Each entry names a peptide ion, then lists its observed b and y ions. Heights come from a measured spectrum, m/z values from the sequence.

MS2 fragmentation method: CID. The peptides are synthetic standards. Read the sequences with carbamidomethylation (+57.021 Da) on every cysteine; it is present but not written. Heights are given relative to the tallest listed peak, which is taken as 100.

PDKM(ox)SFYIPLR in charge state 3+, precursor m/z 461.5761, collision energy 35
(171.095 1) [b(3)++], (175.119 3) [y(1)], (193.132 7) [y(3)++], (213.087 2) [b(2)],
(244.612 1) [b(4)++], (249.674 6) [y(4)++], (288.128 4) [b(5)++], (288.203 4) [y(2)],
(331.205 2) [y(5)++], (341.182 2) [b(3)], (361.663 10) [b(6)++], (385.256 100) [y(3)],
(404.739 1) [y(6)++], (443.194 20) [b(7)++], (448.255 1) [y(7)++], (488.217 4) [b(4)],
(498.340 23) [y(4)], (499.736 24) [b(8)++], (548.263 1) [b(9)++], (575.249 2) [b(5)],
(585.821 7) [y(9)++], (604.805 1) [b(10)++], (643.334 11) [y(10)++], (661.403 26) [y(5)],
(722.318 4) [b(6)], (808.472 1) [y(6)], (885.381 6) [b(7)], (895.504 1) [y(7)],
(998.465 3) [b(8)], (1042.539 1) [y(8)]

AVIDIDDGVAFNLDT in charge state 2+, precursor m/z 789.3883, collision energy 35
(235.092 1) [y(2)], (284.197 4) [b(3)], (348.177 1) [y(3)], (399.224 12) [b(4)],
(462.219 19) [y(4)], (512.308 21) [b(5)], (609.288 24) [y(5)], (627.335 10) [b(6)],
(680.325 76) [y(6)], (742.362 12) [b(7)], (799.383 4) [b(8)], (836.415 6) [y(8)],
(898.452 100) [b(9)], (951.442 11) [y(9)], (969.489 36) [b(10)], (1066.469 34) [y(10)],
(1116.557 53) [b(11)], (1179.553 6) [y(11)], (1230.600 15) [b(12)], (1294.580 8) [y(12)],
(1343.684 17) [b(13)], (1407.664 1) [y(13)], (1458.711 5) [b(14)]

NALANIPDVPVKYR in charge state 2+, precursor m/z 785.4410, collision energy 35
(299.171 7) [b(3)], (338.182 2) [y(2)], (370.208 3) [b(4)], (466.277 2) [y(3)],
(484.251 5) [b(5)], (487.277 4) [y(8)++], (543.819 1) [y(9)++], (565.346 1) [y(4)],
(597.336 20) [b(6)], (600.840 1) [y(10)++], (636.359 8) [y(11)++], (662.398 14) [y(5)],
(692.901 5) [y(12)++], (694.388 1) [b(7)], (698.385 1) [b(13)++], (728.420 2) [y(13)++],
(761.467 21) [y(6)], (809.415 1) [b(8)], (876.494 2) [y(7)], (908.484 3) [b(9)],
(973.547 100) [y(8)], (1005.536 1) [b(10)], (1086.631 8) [y(9)], (1104.605 1) [b(11)],
(1200.674 9) [y(10)], (1232.700 1) [b(12)], (1271.711 7) [y(11)], (1384.795 1) [y(12)],
(1395.763 1) [b(13)], (1455.832 1) [y(13)]

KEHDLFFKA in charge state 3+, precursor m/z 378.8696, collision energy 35
(183.113 1) [y(3)++], (198.106 4) [b(3)++], (218.150 6) [y(2)], (255.619 33) [b(4)++],
(256.647 16) [y(4)++], (258.145 4) [b(2)], (312.161 75) [b(5)++], (313.189 18) [y(5)++],
(365.218 39) [y(3)], (370.703 29) [y(6)++], (385.695 6) [b(6)++], (395.204 7) [b(3)],
(439.232 3) [y(7)++], (459.229 12) [b(7)++], (503.753 6) [y(8)++], (510.231 29) [b(4)],
(512.287 100) [y(4)], (523.277 15) [b(8)++], (623.315 4) [b(5)], (625.371 21) [y(5)],
(740.398 2) [y(6)], (770.383 1) [b(6)], (917.452 2) [b(7)]

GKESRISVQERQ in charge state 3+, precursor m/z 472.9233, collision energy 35
(147.076 1) [y(1)], (152.092 1) [y(2)++], (158.087 1) [b(3)++], (186.124 9) [b(2)],
(216.614 1) [y(3)++], (279.653 3) [b(5)++], (280.643 1) [y(4)++], (303.178 2) [y(2)],
(315.166 3) [b(3)], (330.177 1) [y(5)++], (336.195 2) [b(6)++], (373.693 1) [y(6)++],
(379.711 2) [b(7)++], (402.198 1) [b(4)], (429.246 4) [b(8)++], (430.235 7) [y(7)++],
(432.220 5) [y(3)], (493.275 2) [b(9)++], (508.286 2) [y(8)++], (551.802 28) [y(9)++],
(557.796 1) [b(10)++], (558.299 2) [b(5)], (560.279 9) [y(4)], (616.323 100) [y(10)++],
(635.847 5) [b(11)++], (659.347 3) [y(5)], (671.383 1) [b(6)], (680.371 1) [y(11)++],
(746.379 2) [y(6)], (758.416 1) [b(7)], (857.484 1) [b(8)], (859.463 1) [y(7)],
(985.543 1) [b(9)]

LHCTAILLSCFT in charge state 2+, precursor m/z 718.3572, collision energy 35
(251.150 2) [b(2)], (267.134 8) [y(2)], (405.221 5) [b(7)++], (411.181 2) [b(3)],
(427.165 17) [y(3)], (461.763 5) [b(8)++], (505.279 6) [b(9)++], (512.229 9) [b(4)],
(514.197 42) [y(4)], (583.266 17) [b(5)], (585.294 25) [b(10)++], (627.281 43) [y(5)],
(658.828 30) [b(11)++], (661.815 27) [y(11)++], (696.350 100) [b(6)], (740.365 36) [y(6)],
(809.434 40) [b(7)], (853.449 22) [y(7)], (922.518 88) [b(8)], (924.486 5) [y(8)],
(1009.550 23) [b(9)], (1025.534 3) [y(9)], (1169.581 9) [b(10)], (1185.564 2) [y(10)],
(1316.649 1) [b(11)], (1322.623 1) [y(11)]